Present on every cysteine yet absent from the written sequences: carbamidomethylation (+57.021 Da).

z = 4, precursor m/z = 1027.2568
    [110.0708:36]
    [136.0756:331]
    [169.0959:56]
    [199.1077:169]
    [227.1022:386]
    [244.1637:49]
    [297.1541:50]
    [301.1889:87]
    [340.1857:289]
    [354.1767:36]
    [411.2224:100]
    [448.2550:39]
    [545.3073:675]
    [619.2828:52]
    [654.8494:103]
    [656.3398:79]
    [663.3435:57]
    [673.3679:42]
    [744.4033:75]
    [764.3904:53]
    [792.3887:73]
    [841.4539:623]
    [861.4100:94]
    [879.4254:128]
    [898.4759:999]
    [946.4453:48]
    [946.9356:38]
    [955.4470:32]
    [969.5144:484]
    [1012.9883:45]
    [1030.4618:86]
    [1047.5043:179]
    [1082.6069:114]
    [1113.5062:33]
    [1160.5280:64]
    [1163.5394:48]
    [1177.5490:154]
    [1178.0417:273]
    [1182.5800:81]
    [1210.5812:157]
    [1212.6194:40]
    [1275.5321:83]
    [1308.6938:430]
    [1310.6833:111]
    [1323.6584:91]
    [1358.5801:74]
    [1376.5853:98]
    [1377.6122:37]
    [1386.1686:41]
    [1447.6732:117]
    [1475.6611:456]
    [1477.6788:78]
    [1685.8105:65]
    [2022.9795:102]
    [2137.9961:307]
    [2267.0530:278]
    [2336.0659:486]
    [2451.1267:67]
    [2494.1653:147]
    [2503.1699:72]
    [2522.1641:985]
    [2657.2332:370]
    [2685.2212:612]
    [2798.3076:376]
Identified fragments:
244.1637: y2
301.1889: y3
448.2550: y4
545.3073: y5
673.3679: y6
744.4033: y7
841.4539: y8
898.4759: y9
969.5144: y10
1082.6069: y11
1308.6938: y13
654.8494: y13 2+
619.2828: b5
1160.5280: b10
1376.5853: b12
1475.6611: b13
1685.8105: b15
955.4470: b17 2+
2022.9795: b18
2137.9961: b19
2267.0530: b20
1177.5490: b21 2+
2451.1267: b22
2522.1641: b23
2685.2212: b24
2798.3076: b25
656.3398: y6-NH3
1358.5801: b12-H2O
946.4453: b17-H2O 2+
946.9356: b17-NH3 2+
2336.0659: b21-H2O
1447.6732: a13
2494.1653: a23
2657.2332: a24
169.0959: int PA
199.1077: int PE-CO
227.1022: int PE
297.1541: int PAQ
340.1857: int LPE
354.1767: int GPAQ
411.2224: int PELA
663.3435: int PLSHLD
110.0708: H immonium
136.0756: Y immonium
1178.0417: b21 2+ M+1
Top candidate: AEFDRPVSEEDTVPLSHLDESPAYLPELAGPAQPFGPK [99%]
Calculated monoisotopic mass: 4104.9957 Da
Error: +0.6 ppm
Bonds covered: 24 of 37
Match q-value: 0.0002
Precursor neutral mass: 4104.998 Da
Residues whose order the peaks leave open: A1-R5, P6-E10, D11-T12, P14-L15, S16-H17, P26-E27, P37-K38

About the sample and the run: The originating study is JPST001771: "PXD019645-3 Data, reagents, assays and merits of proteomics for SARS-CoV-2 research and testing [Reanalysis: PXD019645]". Sample details: material: cells. Protease: trypsin. Acquired on Orbitrap Fusion Lumos.